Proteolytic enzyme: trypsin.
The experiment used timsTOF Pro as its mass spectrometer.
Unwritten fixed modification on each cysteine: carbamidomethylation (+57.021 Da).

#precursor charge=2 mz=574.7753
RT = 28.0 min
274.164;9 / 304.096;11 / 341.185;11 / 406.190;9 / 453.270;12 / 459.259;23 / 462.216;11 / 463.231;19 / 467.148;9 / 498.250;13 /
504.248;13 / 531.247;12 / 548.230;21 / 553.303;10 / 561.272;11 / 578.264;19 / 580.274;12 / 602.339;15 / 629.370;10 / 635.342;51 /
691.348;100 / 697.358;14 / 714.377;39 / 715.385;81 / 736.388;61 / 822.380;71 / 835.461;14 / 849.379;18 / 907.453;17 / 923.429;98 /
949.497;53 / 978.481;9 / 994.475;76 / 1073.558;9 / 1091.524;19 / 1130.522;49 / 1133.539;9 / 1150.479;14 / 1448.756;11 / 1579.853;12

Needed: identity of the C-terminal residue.
It is lysine (K).

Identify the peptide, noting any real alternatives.
GPATMLDGMQK - high, 99%

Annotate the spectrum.
y6 = 691.348 | y8 = 923.429 | y9 = 994.475 | y7 = 822.380 | y4 = 463.231 | y5 = 578.264 | y10 = 1091.524 | internal DGM = 304.096 | y8++ = 462.216

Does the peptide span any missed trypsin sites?
No.